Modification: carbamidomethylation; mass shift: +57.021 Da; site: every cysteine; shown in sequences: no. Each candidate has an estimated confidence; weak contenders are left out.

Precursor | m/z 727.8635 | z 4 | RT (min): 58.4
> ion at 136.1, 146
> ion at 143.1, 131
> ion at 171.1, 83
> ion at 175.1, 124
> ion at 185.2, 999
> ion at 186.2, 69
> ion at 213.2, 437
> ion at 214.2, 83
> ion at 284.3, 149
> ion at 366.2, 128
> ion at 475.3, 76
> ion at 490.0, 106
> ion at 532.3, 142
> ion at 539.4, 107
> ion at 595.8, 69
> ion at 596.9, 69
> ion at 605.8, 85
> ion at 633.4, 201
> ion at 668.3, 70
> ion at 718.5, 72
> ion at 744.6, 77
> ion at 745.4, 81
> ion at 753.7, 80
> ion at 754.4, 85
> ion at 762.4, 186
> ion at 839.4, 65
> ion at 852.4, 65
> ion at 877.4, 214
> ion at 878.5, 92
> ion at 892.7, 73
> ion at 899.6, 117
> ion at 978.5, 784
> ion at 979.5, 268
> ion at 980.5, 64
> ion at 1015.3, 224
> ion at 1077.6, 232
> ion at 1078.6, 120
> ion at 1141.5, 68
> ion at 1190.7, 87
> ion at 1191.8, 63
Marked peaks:
- 175.1: y1 +R
- 475.3: y4 +ATK
- 532.3: y5 +G
- 633.4: y6 +T
- 762.4: y7 +E
- 877.4: y8 +D
- 978.5: y9 +T
- 490.0: y9++
- 1077.6: y10 +V
- 539.4: y10++
- 1190.7: y11 +L
- 595.8: y11++
- 1015.3: y19++
- 899.6: y26+++
- 213.2: b2 +IV
- 284.3: b3 +A
- 745.4: y7-NH3
- 668.3: b14-H2O++
- 185.2: a2
- 136.1: imm. Y
- 878.5: y8 isotope
- 979.5: y9 isotope
- 1078.6: y10 isotope
Matches:
1) IVAAATESHPAFSASYDLVTDETGATKR	0.99
Modifications: none; Intensity explained: 79%; Cleavages seen: 12 of 27; Measured neutral mass: 2907.425 Da; Order taken from the database: I1-V2, A4-H9, P10-D17, A25-K27

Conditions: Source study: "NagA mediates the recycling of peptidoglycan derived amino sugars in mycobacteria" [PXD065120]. Material from Mycolicibacterium smegmatis was analysed. Experimental condition: material: whole cells; medium: Middlebrook 7H9; time: mid-exponential phase (OD600 0.8); genotype: wild type. The protein sample was treated with trypsin for digestion. Instrument = Orbitrap Fusion. Low-resolution MS/MS; allow 0.5 m/z on fragment masses.